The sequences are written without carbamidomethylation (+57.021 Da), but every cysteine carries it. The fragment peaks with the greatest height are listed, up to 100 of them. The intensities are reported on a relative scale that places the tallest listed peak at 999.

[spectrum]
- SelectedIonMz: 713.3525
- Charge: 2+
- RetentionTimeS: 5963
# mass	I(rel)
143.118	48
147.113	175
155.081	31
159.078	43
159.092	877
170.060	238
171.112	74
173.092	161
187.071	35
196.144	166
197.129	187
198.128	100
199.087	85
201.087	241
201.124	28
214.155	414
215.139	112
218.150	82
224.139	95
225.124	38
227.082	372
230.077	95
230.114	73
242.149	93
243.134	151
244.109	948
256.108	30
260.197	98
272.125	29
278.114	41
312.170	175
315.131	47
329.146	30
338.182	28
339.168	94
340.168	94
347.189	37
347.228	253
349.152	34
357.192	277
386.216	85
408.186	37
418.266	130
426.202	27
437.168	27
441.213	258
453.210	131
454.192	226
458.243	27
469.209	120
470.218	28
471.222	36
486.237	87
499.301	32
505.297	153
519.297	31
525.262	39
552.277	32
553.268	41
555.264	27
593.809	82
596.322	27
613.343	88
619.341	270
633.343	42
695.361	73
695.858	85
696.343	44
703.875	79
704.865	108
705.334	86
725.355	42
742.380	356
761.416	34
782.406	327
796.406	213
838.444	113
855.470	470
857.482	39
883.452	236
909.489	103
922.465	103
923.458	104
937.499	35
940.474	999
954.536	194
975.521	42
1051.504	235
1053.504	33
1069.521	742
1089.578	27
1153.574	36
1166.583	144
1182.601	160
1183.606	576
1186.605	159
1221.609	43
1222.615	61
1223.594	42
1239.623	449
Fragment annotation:
147.113: y1 +K
260.197: y2 +L
347.228: y3 +S
418.266: y4 +A
505.297: y5 +S
619.341: y6 +N
782.406: y7 +Y
883.452: y8 +T
940.474: y9 +G
1069.521: y10 +E
1182.601: y11 +L
1239.623: y12 +G
244.109: b2 +WG
357.192: b3 +L
486.237: b4 +E
922.465: y9-H2O
1051.504: y10-H2O
1221.609: y12-H2O
458.243: a4
143.118: GL-CO internal
159.078: GT internal
171.112: GL internal
187.071: EG internal
201.124: SL internal
215.139: LE-CO internal
225.124: LE-H2O internal
243.134: LE internal
278.114: YN internal
159.092: W immonium
1222.615: y12-H2O M+1
Top hit: WGLEGTYNSASLK 0.99
Chemical formula: C64H96N16O21; Calculated monoisotopic mass: 1424.6936 Da; Precursor mass error: -2.2 ppm; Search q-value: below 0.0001; Protein: Outer membrane protein beta-barrel domain-containing protein (Bd1475, Q6MMZ4); Protein's organism: Bdellovibrio bacteriovorus

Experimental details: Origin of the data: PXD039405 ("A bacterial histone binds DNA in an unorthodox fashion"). Conditions of this sample: organism: Bdellovibrio bacteriovorus; material: cells; extract: whole cell extract; method: Q Exactive, HCD, 120 min gradient. Cleavage enzyme: trypsin. Fragmentation method: HCD.